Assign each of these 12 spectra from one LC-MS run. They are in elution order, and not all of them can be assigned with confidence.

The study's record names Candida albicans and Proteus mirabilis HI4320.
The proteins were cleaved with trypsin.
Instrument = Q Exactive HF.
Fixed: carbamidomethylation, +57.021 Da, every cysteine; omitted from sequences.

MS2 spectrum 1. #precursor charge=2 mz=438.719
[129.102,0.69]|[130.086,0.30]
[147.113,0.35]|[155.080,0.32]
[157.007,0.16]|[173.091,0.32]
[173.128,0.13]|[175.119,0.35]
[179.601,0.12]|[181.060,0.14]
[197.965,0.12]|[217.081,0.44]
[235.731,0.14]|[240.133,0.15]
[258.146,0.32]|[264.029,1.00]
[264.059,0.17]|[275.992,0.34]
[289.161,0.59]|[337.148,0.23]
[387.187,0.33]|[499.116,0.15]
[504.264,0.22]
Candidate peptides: unidentified

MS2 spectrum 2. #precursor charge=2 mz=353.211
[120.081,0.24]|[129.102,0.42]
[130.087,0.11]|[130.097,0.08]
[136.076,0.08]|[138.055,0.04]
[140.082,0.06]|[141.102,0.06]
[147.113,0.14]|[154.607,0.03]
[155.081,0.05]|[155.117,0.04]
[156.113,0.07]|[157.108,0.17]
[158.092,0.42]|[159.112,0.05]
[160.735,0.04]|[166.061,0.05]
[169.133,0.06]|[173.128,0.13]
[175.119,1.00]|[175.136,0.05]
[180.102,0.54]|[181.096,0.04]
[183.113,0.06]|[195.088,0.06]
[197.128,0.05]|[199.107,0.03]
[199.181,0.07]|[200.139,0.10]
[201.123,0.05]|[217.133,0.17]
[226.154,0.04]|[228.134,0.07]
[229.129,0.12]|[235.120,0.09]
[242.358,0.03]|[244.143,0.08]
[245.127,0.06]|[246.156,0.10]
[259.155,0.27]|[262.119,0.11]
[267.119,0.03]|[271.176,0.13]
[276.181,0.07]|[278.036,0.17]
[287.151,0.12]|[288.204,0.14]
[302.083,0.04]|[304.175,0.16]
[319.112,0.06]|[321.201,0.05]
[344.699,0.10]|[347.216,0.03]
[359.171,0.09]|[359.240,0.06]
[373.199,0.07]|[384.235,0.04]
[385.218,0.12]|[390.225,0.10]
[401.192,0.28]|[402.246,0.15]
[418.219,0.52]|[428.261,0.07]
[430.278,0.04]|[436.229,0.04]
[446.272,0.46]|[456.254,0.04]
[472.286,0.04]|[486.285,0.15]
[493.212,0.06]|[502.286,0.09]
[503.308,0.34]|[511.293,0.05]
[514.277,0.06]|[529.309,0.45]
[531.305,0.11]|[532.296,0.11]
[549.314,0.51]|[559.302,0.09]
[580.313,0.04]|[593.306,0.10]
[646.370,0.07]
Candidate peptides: unknown

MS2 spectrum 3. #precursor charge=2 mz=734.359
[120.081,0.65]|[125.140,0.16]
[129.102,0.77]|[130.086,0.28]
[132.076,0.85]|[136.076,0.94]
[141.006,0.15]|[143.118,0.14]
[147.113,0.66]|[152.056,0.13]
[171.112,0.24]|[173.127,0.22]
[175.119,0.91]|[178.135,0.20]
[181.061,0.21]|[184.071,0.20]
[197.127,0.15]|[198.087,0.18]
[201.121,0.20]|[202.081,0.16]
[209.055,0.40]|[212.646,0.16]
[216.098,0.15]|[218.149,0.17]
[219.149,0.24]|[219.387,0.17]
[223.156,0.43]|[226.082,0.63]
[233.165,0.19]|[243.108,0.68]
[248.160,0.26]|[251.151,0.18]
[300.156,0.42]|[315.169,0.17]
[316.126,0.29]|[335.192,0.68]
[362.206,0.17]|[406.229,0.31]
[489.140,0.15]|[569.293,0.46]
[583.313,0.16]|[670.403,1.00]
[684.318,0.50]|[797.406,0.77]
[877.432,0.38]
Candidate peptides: unknown

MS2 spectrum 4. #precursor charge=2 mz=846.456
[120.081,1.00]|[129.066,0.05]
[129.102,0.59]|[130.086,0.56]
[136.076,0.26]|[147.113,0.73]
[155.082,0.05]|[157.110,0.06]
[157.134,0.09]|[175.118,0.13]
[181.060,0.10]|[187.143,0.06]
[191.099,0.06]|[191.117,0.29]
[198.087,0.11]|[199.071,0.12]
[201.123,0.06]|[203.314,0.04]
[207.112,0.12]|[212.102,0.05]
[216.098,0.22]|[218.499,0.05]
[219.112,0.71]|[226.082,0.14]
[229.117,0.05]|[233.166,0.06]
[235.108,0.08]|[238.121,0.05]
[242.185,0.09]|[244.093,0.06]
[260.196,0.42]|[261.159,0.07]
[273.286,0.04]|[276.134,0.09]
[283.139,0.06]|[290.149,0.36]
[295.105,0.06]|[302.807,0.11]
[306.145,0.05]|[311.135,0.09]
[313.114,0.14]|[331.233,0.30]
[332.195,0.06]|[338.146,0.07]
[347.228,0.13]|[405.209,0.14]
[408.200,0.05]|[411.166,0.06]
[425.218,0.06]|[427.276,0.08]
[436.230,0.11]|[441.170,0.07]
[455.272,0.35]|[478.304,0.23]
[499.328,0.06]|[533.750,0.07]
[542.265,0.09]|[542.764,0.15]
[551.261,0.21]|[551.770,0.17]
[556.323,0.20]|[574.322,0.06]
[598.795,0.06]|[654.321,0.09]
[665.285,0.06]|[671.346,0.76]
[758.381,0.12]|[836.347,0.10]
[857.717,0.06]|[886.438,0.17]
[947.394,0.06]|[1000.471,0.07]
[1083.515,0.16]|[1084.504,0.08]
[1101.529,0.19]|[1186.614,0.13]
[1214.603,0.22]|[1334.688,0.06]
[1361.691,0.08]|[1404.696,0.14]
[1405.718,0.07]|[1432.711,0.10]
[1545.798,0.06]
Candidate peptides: unknown

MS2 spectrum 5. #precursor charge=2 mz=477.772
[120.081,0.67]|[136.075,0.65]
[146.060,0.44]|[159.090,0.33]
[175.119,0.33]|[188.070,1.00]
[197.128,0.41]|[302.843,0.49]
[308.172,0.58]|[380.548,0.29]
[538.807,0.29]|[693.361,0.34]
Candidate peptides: {"VPVSPSVNR": "weak"}
Fragment matches:
175.119 y1+
197.128 b2+

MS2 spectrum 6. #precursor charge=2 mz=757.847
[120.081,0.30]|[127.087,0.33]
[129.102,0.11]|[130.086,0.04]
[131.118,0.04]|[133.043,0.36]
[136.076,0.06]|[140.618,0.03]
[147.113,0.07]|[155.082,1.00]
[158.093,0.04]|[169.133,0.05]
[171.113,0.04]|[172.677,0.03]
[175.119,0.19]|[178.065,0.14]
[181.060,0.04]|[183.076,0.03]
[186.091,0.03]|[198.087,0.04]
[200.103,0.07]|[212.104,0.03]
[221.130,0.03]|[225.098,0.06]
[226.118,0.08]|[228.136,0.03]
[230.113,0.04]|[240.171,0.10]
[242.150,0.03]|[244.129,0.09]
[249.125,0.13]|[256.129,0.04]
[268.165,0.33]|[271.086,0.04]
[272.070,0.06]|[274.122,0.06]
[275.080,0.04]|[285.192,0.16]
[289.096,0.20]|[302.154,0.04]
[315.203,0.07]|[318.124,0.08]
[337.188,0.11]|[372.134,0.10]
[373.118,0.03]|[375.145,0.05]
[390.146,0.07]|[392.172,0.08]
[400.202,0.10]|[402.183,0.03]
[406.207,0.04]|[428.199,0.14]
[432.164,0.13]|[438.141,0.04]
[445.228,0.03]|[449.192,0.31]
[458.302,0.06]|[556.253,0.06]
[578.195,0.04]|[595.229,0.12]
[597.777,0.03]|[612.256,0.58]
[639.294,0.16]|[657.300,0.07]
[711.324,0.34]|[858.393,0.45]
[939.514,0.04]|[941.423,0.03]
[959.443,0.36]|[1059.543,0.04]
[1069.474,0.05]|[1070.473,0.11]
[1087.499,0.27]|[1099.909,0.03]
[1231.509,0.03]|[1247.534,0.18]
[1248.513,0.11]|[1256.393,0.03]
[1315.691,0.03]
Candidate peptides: not identified

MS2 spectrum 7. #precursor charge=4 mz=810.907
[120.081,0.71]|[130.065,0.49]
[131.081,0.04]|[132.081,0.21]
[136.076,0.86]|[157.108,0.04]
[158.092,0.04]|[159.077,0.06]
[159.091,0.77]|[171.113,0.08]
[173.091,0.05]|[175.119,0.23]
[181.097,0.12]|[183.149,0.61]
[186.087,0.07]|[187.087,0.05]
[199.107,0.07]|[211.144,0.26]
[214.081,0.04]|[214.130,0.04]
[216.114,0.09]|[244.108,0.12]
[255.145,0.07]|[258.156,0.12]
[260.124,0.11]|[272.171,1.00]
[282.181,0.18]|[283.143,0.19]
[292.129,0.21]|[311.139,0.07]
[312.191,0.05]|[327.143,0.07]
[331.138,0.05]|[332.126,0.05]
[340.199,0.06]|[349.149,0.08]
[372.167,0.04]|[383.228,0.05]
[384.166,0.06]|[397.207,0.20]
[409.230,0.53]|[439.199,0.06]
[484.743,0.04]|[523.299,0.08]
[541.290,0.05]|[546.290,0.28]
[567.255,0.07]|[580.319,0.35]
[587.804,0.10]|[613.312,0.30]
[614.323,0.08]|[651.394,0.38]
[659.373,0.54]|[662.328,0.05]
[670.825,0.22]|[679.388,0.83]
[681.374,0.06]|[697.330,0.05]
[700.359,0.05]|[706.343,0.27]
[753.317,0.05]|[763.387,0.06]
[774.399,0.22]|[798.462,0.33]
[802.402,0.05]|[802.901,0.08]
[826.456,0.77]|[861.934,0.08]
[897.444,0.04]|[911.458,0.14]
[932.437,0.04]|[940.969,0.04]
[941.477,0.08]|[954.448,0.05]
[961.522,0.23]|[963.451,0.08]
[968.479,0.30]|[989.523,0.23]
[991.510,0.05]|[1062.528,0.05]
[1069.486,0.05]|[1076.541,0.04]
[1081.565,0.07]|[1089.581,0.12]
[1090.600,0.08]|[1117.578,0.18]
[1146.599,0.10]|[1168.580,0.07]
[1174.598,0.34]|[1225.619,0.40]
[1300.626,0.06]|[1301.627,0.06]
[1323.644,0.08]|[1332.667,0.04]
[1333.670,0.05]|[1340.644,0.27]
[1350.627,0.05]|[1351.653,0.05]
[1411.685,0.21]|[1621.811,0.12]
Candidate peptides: unknown

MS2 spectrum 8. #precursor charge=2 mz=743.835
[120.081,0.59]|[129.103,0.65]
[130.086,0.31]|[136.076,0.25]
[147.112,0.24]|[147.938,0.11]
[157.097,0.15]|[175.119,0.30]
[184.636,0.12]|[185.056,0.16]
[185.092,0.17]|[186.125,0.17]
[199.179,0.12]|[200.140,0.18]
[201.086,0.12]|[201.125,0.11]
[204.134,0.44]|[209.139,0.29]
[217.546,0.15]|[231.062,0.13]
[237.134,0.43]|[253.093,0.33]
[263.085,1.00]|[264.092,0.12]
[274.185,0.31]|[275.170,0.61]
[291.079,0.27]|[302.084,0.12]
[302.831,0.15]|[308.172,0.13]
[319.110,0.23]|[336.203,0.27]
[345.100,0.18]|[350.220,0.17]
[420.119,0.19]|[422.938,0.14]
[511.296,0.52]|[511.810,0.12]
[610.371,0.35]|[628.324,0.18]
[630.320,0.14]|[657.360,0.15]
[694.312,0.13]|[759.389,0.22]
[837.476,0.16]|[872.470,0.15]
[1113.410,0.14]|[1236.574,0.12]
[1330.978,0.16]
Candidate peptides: no confident match

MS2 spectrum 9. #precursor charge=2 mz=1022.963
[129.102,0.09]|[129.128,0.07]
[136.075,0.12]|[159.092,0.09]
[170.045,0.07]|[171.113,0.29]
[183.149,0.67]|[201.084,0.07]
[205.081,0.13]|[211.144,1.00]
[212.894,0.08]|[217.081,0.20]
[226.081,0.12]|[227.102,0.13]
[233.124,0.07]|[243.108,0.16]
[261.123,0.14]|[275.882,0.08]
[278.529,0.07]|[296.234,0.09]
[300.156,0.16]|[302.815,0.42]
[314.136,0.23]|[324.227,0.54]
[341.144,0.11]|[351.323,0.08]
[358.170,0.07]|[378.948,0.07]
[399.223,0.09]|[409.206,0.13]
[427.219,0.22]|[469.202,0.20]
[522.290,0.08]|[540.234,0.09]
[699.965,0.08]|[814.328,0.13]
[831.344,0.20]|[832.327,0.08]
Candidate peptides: no confident match

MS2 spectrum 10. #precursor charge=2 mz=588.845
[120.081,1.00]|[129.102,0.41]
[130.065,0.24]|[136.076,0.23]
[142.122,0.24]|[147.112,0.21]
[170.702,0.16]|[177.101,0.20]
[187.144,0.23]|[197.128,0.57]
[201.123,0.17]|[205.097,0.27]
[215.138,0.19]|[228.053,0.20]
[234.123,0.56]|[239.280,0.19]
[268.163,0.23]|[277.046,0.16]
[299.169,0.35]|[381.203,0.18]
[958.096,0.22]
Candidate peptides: no peptide assigned

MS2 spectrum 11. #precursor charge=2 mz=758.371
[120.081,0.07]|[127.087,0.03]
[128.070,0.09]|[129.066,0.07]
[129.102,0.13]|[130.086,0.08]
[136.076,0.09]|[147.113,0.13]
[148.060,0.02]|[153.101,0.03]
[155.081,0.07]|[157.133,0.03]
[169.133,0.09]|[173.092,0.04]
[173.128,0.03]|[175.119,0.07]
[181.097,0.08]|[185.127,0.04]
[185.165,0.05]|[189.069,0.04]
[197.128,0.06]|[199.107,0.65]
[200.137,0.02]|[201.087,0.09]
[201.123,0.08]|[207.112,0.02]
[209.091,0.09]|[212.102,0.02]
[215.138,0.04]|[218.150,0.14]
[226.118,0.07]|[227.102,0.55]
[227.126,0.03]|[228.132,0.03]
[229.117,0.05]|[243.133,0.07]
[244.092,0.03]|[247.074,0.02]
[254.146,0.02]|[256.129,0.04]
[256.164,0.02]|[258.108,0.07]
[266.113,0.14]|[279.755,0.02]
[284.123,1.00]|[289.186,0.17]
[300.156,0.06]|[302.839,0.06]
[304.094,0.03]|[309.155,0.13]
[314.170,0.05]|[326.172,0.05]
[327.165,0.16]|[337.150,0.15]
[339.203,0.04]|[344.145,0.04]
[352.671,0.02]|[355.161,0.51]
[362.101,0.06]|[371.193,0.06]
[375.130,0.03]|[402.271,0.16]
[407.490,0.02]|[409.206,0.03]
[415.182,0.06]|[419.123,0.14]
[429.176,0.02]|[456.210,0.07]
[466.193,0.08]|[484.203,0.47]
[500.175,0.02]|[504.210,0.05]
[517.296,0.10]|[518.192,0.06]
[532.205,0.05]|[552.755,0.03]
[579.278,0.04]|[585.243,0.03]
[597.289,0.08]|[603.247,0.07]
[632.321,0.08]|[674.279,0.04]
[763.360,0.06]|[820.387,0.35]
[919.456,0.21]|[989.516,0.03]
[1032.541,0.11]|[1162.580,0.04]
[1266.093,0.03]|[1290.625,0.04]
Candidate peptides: no confident match

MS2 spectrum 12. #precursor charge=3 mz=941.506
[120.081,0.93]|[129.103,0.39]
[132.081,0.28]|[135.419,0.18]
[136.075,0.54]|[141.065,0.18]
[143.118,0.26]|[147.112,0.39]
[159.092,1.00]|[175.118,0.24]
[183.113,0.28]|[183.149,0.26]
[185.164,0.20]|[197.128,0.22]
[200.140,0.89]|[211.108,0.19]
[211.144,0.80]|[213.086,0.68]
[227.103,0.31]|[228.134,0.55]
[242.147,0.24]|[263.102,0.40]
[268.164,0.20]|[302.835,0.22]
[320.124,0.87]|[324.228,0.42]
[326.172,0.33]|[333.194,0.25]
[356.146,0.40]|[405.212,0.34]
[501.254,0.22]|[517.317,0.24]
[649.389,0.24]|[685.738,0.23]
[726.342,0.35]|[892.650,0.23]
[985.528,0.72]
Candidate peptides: {"FDGIPLILETINPDIWPEEIAWLK": "weak"}
Fragment matches:
147.112 y1+
517.317 y4+
985.528 y8+
263.102 b2+
320.124 b3+
129.103 y1-H2O+
268.164 internal GIP
324.228 internal IPL
326.172 internal PDI
356.146 internal PEE
726.342 internal PEEIAW
120.081 imm F
159.092 imm W